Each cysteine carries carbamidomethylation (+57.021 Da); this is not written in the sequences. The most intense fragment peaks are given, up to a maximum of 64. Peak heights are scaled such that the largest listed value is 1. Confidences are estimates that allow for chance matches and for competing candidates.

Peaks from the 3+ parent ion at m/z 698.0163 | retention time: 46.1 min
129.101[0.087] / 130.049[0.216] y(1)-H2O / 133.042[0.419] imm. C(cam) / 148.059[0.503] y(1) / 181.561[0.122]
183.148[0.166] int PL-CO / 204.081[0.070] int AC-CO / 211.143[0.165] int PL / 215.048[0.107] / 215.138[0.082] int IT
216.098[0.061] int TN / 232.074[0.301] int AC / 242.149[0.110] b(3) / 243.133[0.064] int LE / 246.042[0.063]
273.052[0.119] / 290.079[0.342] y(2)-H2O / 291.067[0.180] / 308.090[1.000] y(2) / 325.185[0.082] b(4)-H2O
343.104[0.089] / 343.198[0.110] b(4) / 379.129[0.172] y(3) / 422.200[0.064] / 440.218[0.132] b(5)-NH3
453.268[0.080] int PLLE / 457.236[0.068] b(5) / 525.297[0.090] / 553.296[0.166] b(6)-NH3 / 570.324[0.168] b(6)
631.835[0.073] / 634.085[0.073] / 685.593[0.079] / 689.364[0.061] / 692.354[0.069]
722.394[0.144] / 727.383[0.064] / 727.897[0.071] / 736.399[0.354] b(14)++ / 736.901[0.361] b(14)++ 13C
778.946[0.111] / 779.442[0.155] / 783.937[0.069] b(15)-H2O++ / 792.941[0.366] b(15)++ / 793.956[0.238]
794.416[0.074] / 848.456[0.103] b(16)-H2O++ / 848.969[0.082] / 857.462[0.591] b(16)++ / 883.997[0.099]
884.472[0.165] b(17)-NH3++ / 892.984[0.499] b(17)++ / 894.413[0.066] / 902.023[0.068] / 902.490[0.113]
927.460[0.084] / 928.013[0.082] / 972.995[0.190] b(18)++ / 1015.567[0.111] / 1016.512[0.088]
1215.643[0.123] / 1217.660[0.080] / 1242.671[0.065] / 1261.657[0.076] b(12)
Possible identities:
1. AGITNLKKCSTSPLLEACE - 0.99
PTMs: only the fixed ones | Error: -3.3 ppm | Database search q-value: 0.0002 | Protein match: Lactotransferrin (LTF, P02788) | Residues: 688-706 | Taxon: Homo sapiens | Order not shown by the fragments: A1-I3, K7-S12, P13-L14

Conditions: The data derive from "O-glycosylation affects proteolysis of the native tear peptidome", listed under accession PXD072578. The sample under study is from Homo sapiens. Sample details: material: tear fluid; extract: endogenous peptides (10 kDa filtrate). Enzyme field: none; sample not digested. Recorded with HCD fragmentation (instrument: Orbitrap Eclipse).